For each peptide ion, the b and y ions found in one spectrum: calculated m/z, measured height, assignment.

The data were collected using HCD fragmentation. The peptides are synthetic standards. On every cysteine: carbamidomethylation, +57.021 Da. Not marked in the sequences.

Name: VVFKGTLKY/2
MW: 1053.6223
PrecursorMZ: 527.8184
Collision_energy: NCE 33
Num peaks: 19
182.081 41 y1
199.144 55 b2
310.176 28 y2
346.213 6 b3
355.216 5 y6++
423.260 4 y3
428.750 30 y7++
437.281 3 b8++
474.307 1 b4
478.284 16 y8++
524.308 3 y4
531.329 4 b5
581.329 33 y5
632.377 11 b6
709.424 37 y6
745.461 20 b7
856.493 100 y7
873.556 4 b8
955.561 17 y8

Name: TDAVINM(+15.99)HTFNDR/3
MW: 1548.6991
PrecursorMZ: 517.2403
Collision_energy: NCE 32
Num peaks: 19
175.119 24 y1
217.082 100 b2
288.119 51 b3
290.146 4 y2
387.187 5 b4
395.186 16 y6++
404.189 8 y3
468.703 16 y7++
525.725 47 y8++
551.257 26 y4
582.267 82 y9++
631.801 32 y10++
652.305 43 y5
667.320 46 y11++
724.833 15 y12++
789.364 39 y6
936.399 9 y7
1050.442 19 y8
1163.526 6 y9

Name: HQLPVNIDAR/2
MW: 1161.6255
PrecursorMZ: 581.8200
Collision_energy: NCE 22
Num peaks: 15
175.119 5 y1
246.156 78 y2
266.125 85 b2
379.209 54 b3
392.719 8 y7++
459.246 13 b8++
513.291 16 y9++
575.330 2 b5
588.310 9 y5
689.373 3 b6
784.431 100 y7
897.515 89 y8
917.484 61 b8
988.521 3 b9
1025.574 24 y9

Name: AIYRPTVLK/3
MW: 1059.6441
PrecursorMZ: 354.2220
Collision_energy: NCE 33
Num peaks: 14
147.113 100 y1
185.128 14 b2
252.650 1 b4++
260.197 41 y2
357.237 4 y6++
359.265 4 y3
438.769 46 y7++
460.313 2 y4
495.311 6 y8++
504.293 1 b4
557.366 11 y5
601.346 3 b5
713.467 3 y6
876.530 4 y7

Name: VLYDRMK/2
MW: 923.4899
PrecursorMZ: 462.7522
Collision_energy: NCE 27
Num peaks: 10
147.113 8 y1
213.160 19 b2
356.676 10 y5++
413.218 23 y6++
434.254 9 y3
549.281 12 y4
647.351 1 b5
712.345 100 y5
778.392 4 b6
825.429 23 y6

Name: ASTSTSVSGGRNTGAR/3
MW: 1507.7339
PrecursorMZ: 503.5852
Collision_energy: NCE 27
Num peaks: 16
159.076 14 b2
175.119 1 y1
260.124 1 b3
303.178 1 y3
347.156 1 b4
366.199 1 y7++
394.710 6 y8++
438.226 23 y9++
448.204 1 b5
487.760 18 y10++
518.268 1 y5
531.276 49 y11++
581.800 67 y12++
625.316 99 y13++
675.840 100 y14++
719.356 22 y15++

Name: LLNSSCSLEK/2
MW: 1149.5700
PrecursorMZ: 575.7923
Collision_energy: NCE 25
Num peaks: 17
147.113 5 y1
227.175 35 b2
276.155 3 y2
341.218 7 b3
389.239 1 y3
405.687 1 y7++
428.250 3 b4
462.708 15 y8++
476.271 2 y4
519.250 11 y9++
636.302 8 y5
723.334 18 y6
810.366 25 y7
875.429 1 b8
924.409 100 y8
1004.472 1 b9
1037.493 11 y9

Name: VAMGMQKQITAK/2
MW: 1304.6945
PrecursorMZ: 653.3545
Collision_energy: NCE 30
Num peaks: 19
147.113 83 y1
171.113 100 b2
218.150 81 y2
302.153 5 b3
319.198 85 y3
359.175 24 b4
432.282 23 y4
490.215 5 b5
502.781 36 y9++
560.340 26 y5
568.302 50 y10++
603.820 19 y11++
688.435 31 y6
816.494 39 y7
874.427 14 b8
947.534 13 y8
987.511 16 b9
1004.556 42 y9
1135.596 6 y10

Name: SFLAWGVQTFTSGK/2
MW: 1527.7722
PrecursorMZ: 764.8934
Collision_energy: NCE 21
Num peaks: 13
235.108 30 b2
291.166 9 y3
348.192 42 b3
392.214 10 y4
419.229 46 b4
555.783 14 y10++
605.308 14 b5
647.843 31 y12++
768.389 22 y7
867.457 18 y8
924.479 100 y9
1110.558 75 y10
1181.595 48 y11

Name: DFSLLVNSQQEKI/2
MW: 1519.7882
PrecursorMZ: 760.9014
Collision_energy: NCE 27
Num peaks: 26
132.102 1 y1
260.197 27 y2
263.103 35 b2
350.135 60 b3
389.239 12 y3
463.219 43 b4
517.298 14 y4
529.796 3 y9++
576.303 51 b5
586.338 5 y10++
629.854 4 y11++
645.357 9 y5
675.371 18 b6
695.354 1 b12++
703.388 1 y12++
732.389 25 y6
789.414 2 b7
846.432 90 y7
876.446 3 b8
945.500 100 y8
1004.505 1 b9
1058.584 65 y9
1132.563 2 b10
1171.668 12 y10
1258.700 13 y11
1261.606 3 b11

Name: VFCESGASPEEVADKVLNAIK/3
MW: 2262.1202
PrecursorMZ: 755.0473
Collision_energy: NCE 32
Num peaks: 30
147.113 18 y1
247.144 44 b2
260.197 13 y2
331.234 8 y3
407.175 31 b3
445.277 15 y4
486.298 2 y9++
535.832 2 y10++
536.217 4 b4
558.361 16 y5
600.353 8 y11++
623.249 1 b5
657.429 11 y6
664.875 2 y12++
713.401 100 y13++
756.917 58 y14++
785.524 20 y7
792.436 15 y15++
820.946 50 y16++
864.462 92 y17++
900.551 18 y8
928.984 36 y18++
971.588 39 y9
1008.999 44 y19++
1070.657 19 y10
1082.533 2 y20++
1199.699 10 y11
1328.742 5 y12
1425.795 40 y13
1512.827 8 y14

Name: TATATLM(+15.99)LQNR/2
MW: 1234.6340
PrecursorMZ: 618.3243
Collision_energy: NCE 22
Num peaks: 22
173.092 29 b2
175.119 4 y1
274.140 24 b3
289.162 24 y2
345.177 15 b4
417.220 25 y3
446.225 16 b5
446.239 16 y7++
481.758 9 y8++
530.305 31 y4
532.282 100 y9++
559.309 12 b6
567.800 7 y10++
677.340 56 y5
706.344 7 b7
790.424 48 y6
819.428 8 b8
891.472 73 y7
947.487 9 b9
962.509 39 y8
1061.530 4 b10
1063.556 28 y9

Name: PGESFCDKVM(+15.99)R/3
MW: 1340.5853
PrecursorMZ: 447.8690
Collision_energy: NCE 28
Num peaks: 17
155.081 14 b2
175.119 15 y1
275.163 5 y4++
284.124 6 b3
322.154 5 y2
371.156 4 b4
412.691 9 y6++
421.223 11 y3
486.225 7 y7++
529.742 23 y8++
549.318 6 y4
594.263 21 y9++
622.774 100 y10++
664.345 7 y5
793.282 4 b7
824.375 7 y6
971.444 3 y7

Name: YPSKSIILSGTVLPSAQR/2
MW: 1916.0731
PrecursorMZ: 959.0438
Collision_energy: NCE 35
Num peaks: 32
175.119 30 y1
261.123 24 b2
303.178 5 y2
348.155 14 b3
374.215 4 y3
461.247 4 y4
476.250 24 b4
495.287 8 b9++
558.299 54 y5
563.282 19 b5
671.383 18 y6
676.366 20 b6
770.452 12 y7
772.440 2 b15++
785.470 3 y15++
789.451 19 b7
828.986 2 y16++
871.500 11 y8
877.512 5 y17++
902.535 9 b8
928.521 47 y9
989.567 3 b9
1015.553 99 y10
1128.637 100 y11
1147.636 2 b11
1241.721 81 y12
1246.704 2 b12
1354.805 30 y13
1359.788 3 b13
1441.837 50 y14
1569.932 4 y15
1656.964 13 y16